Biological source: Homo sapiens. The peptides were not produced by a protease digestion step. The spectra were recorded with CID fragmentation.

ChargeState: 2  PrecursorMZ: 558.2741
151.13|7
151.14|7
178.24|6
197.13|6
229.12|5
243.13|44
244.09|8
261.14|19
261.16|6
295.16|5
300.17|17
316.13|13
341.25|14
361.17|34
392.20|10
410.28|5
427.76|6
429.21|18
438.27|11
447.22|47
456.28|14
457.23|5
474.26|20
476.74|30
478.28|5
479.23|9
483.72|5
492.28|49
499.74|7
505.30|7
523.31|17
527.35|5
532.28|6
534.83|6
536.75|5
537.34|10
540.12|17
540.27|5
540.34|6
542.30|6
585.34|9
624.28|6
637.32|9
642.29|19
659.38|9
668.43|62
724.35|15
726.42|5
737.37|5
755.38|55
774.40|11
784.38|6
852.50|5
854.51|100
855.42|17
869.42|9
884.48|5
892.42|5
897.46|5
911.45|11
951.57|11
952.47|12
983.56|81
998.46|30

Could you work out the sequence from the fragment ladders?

The precursor sits at m/z 558.2741 with charge 2+, so the neutral mass is 1114.534 Da.

y series, reading in from the C-terminus, initial value water plus a proton (19.018):
y ion 361.17: +342.15 = residues left unassigned
y ion 474.26: +113.09 = L/I
y ion 637.32: +163.06 = Y
y ion 724.35: +87.03 = S
What is left from the last y ion to MH+: 391.19 = residues left unassigned

The b ions, taken from the N-terminus, build up from a proton (1.007):
b2 261.16: +260.15 = a gap (could be F + L/I, in either order)
b3 392.20: +131.04 = M
b4 479.23: +87.03 = S
b5 642.29: +163.06 = Y
b6 755.38: +113.09 = L/I
b7 869.42: +114.04 = N
b8 998.46: +129.04 = E
Remaining mass between the last b ion and MH+ - H2O: 99.07 = V

These singly charged ions give only part of the sequence: {260.15}MSYLNEV. Leu and Ile weigh the same, so both are written L.

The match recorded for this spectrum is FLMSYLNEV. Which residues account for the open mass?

260.15 = FL (calculated 260.152)
The whole peptide comes to 1114.537 Da, against 1114.534 measured.

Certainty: near certain
Assigned peaks:
* 229.12 = y2-H2O
* 261.16 = b2
* 361.17 = y3
* 392.20 = b3
* 457.23 = y4-NH3
* 474.26 = y4
* 479.23 = b4
* 624.28 = b5-H2O
* 637.32 = y5
* 642.29 = b5
* 724.35 = y6
* 737.37 = b6-H2O
* 755.38 = b6
* 869.42 = b7
* 998.46 = b8
Another precursor seems to contribute: KVLDVLWEL (2+, m/z 557.83): y2 261.14, b3 341.25, y3 447.22, b4 456.28, y5 659.38, b6 668.43, y6 774.40, b7 854.51, b8 983.56